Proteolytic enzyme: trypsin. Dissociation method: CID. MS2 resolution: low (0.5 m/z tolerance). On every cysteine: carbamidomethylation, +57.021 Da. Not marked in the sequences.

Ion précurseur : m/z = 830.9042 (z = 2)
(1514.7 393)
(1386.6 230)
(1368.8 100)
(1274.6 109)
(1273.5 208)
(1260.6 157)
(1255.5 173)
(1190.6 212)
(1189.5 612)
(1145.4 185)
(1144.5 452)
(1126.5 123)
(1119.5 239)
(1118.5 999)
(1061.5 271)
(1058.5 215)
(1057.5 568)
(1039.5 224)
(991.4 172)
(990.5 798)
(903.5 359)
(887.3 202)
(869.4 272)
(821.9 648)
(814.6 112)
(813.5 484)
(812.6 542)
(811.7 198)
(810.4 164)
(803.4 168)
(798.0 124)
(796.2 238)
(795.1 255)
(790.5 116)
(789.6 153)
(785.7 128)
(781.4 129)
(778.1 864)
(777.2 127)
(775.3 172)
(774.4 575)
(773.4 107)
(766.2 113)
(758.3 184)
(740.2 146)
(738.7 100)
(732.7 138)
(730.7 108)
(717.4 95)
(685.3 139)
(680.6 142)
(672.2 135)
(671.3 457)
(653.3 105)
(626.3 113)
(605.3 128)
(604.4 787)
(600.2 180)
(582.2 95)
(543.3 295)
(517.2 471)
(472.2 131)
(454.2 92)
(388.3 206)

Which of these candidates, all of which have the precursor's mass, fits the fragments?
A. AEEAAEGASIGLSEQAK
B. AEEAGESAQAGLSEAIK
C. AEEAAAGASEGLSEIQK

The peptide is AEEAAAGASEGLSEIQK (C). Matched b and y ion counts: 7 for A, 5 for B and 24 for C.

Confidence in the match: near certain
Matched peaks: 388.3 -> y3, 454.2 -> b5-H2O, 472.2 -> b5, 517.2 -> y4, 543.3 -> b6, 582.2 -> b7-H2O, 600.2 -> b7, 604.4 -> y5, 605.3 -> y5 iso1, 653.3 -> b8-H2O, 671.3 -> b8, 672.2 -> b8 iso1, 717.4 -> y6, 758.3 -> b9, 774.4 -> y7, 775.3 -> y7 iso1, 821.9 -> parent-H2O²⁺, 869.4 -> b10-H2O, 887.3 -> b10, 903.5 -> y8, 990.5 -> y9, 991.4 -> y9 iso1, 1039.5 -> b12-H2O, 1057.5 -> b12, 1058.5 -> b12 iso1, 1061.5 -> y10, 1118.5 -> y11, 1119.5 -> y11 iso1, 1126.5 -> b13-H2O, 1144.5 -> b13, 1145.4 -> b13 iso1, 1189.5 -> y12, 1190.6 -> y12 iso1, 1255.5 -> b14-H2O, 1260.6 -> y13, 1273.5 -> b14, 1274.6 -> b14 iso1, 1386.6 -> b15, 1514.7 -> b16